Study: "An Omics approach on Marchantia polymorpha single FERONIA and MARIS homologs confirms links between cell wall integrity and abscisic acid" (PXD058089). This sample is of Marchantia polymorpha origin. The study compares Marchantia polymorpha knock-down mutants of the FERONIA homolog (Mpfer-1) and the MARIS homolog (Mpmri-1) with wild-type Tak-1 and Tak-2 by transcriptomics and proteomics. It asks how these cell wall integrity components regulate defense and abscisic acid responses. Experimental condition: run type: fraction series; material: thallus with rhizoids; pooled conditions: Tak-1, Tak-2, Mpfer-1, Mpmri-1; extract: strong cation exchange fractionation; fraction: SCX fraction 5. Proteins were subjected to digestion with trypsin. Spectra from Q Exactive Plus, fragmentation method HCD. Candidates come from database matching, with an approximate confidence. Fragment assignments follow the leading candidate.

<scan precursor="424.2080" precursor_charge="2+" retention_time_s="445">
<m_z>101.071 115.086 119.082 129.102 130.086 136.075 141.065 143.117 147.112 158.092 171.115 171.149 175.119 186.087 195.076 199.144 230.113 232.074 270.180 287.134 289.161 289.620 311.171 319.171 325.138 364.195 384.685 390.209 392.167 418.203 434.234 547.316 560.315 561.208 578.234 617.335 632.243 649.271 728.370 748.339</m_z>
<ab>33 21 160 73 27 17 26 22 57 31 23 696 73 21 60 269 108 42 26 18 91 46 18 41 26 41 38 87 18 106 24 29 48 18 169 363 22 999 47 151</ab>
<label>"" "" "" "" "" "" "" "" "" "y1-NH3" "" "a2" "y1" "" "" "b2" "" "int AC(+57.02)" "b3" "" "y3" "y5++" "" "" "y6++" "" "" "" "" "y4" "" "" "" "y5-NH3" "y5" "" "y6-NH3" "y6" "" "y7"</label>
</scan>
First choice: VVAC(+57.02)EGGR
Confidence: secure
Molecular formula: C33H58N12O12S
Calculated monoisotopic mass: 846.4018 Da
Share of listed intensity explained: 66%
Bonds covered: 6 of 7
Measured neutral mass: 846.401 Da